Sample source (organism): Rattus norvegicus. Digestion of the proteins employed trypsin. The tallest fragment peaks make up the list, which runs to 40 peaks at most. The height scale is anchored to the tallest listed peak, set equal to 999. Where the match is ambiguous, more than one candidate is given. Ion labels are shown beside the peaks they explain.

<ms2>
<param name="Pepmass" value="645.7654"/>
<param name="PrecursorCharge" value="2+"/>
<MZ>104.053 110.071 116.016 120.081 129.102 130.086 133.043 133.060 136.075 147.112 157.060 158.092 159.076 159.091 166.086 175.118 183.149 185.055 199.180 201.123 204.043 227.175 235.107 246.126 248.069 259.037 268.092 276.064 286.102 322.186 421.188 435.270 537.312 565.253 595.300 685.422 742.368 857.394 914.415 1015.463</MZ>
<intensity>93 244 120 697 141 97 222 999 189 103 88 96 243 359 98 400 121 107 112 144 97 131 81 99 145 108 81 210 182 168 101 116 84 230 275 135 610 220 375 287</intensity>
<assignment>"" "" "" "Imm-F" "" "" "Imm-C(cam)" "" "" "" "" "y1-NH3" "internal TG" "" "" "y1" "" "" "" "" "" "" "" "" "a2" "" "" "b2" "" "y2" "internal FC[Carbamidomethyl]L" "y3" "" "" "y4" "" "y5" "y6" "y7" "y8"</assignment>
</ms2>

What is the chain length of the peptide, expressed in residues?
A total of 10 residues.

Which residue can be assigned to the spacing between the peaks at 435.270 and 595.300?
Gap 160.030: cysteine (C) with carbamidomethylation, residue mass 160.031.

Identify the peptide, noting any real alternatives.
DC[Carbamidomethyl]TGN[Deamidated]FC[Carbamidomethyl]LFR (secure, 99%)

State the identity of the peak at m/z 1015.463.
The ion y8 accounts for m/z 1015.463: the last 8 residues (TGNFCLFR), charge 1+.